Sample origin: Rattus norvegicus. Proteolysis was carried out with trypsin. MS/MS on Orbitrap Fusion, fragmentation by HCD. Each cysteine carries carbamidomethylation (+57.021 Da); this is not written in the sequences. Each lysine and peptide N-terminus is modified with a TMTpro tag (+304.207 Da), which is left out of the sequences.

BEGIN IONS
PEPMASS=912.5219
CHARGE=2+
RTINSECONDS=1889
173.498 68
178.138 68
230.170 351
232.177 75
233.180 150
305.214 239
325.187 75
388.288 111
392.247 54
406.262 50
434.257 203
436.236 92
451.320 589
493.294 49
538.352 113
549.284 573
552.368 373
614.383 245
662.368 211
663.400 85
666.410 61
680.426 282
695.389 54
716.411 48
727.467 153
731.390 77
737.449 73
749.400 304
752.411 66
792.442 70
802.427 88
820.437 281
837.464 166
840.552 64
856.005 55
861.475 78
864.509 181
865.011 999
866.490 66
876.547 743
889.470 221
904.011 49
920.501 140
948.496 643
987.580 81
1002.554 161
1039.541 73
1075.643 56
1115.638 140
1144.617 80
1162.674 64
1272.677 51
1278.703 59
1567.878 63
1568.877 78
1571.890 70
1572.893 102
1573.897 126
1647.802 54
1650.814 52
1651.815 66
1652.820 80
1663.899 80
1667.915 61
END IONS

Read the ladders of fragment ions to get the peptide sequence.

The precursor has m/z 912.5219 and charge 2+, which gives a neutral mass of 1823.029 Da.

Starting from water plus a proton (19.018), the y series reads from the C-terminus:
y1 451.320: +432.302 = K(+304.21)
y2 552.368: +101.048 = T
y3 680.426: +128.058 = Q
y5 876.547: +196.121 = perhaps P + V (order unknown)
y7 1075.643: +199.096 = perhaps A + Q (order unknown)
y8 1162.674: +87.031 = S
MH+ exceeds the last y ion by 661.36, corresponding to a gap of unknown composition

b ions in order from the N-terminus, measured from a proton (1.007):
b1 434.257: +433.250 = E with the terminal +304.21
b2 549.284: +115.027 = D
b3 662.368: +113.084 = L/I
b4 749.400: +87.032 = S
b5 820.437: +71.037 = A
b6 948.496: +128.059 = Q
b8 1144.617: +196.121 = perhaps P + V (order unknown)
b9 1272.677: +128.060 = Q
Interval from the last b ion to the full peptide (MH+ less H2O): 533.35 = perhaps K(+304.21) + T (order unknown)

Putting the steps together: EDLSAQ(196.121 Da)QTK. This is not a full sequence. L = Leu or Ile.

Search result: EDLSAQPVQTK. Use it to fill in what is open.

196.121 Da is PV, whose residues add up to 196.121.
Its calculated mass is 1823.029 Da, and the precursor gives 1823.029.

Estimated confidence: 0.99
Fragment matches: tag ion (305.214) | QPV internal (325.187) | a1 (406.262) | b1 (434.257) | y1 (451.320) | b2 (549.284) | y2 (552.368) | b3 (662.368) | y3-NH3 (663.400) | y3 (680.426) | b4-H2O (731.390) | b4 (749.400) | a5 (792.442) | b5-H2O (802.427) | b5 (820.437) | y5 (876.547) | parent-NH3^2 (904.011) | a6 (920.501) | b6 (948.496) | y6-NH3 (987.580) | y7 (1075.643) | b8 (1144.617) | y8 (1162.674) | b9 (1272.677)